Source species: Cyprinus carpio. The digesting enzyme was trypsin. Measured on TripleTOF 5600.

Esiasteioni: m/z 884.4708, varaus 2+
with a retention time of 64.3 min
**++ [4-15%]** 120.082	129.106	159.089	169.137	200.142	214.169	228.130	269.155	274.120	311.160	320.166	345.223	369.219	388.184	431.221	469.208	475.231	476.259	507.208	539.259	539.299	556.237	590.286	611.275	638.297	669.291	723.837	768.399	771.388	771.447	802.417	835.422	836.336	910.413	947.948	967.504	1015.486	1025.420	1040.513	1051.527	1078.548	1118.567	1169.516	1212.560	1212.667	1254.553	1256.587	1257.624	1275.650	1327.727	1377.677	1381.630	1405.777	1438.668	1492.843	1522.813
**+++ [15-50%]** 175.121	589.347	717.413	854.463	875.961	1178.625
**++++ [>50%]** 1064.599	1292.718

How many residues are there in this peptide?
16 residues long.

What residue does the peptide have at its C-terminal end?
Arginine [R].

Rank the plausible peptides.
AGFSLNNPLHQIMVAR
Match probability: 0.99
Alternatives: n/a

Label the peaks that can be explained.
1064.60 = y9, 854.46 = y7, 589.35 = y5, 717.41 = y6, 1178.63 = y10, 875.96 = precursor-17^2, 175.12 = y1, 476.26 = b5, 590.29 = b6, 1405.78 = y12, 120.08 = imm. F, 345.22 = y3, 1522.81 = b14, 1051.53 = b10, 1275.65 = b12-17

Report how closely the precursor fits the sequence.
The calculated m/z equals 884.4698; accordingly, the error equals +1.2 ppm.